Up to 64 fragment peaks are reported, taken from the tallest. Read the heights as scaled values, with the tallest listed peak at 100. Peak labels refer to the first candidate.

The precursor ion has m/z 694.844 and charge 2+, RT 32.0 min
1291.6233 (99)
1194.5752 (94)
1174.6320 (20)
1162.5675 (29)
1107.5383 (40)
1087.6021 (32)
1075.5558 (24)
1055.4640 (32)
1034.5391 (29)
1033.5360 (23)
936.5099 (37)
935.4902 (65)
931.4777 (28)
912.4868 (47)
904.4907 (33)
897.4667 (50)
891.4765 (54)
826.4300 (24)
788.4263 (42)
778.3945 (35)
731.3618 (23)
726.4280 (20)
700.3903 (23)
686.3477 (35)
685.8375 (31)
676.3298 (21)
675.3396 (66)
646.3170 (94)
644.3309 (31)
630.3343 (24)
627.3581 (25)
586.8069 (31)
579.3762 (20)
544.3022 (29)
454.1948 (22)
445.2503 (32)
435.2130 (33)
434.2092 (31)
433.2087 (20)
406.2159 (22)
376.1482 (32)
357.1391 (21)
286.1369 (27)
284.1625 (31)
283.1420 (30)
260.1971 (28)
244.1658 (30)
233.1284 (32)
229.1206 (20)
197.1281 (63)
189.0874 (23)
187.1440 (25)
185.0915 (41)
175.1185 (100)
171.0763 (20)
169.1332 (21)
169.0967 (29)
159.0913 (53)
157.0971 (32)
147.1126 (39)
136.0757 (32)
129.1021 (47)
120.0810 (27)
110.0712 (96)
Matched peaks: y1 +K at 147.1126; y2 +P at 244.1658; y5 +VFH at 627.3581; y6 +V at 726.4280; y8 +DA at 912.4868; y9 +Y at 1075.5558; y10²⁺ +P at 586.8069; y1-H2O at 129.1021; a2 at 189.0874; a3 at 286.1369; prec-H2O²⁺ at 685.8375; internal PYD at 376.1482; H immonium at 110.0712; F immonium at 120.0810; Y immonium at 136.0757
Plausible peptides:
1. ESPYDAVVFHPK | 99%
Calculated monoisotopic mass: 1387.6772 Da
Bond coverage: 7 of 11
Protein match: Porphobilinogen deaminase (HMBS, Q2KIN5)
Residues: 117-128
Species: Bos taurus
Residues whose order the peaks leave open: E1-S2, D5-A6, V8-H10

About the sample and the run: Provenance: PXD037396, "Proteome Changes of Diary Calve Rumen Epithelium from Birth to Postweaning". The sample comes from Bos taurus. Enzymatic digestion was performed using trypsin. Fragmentation by HCD; spectra measured on Q Exactive HF.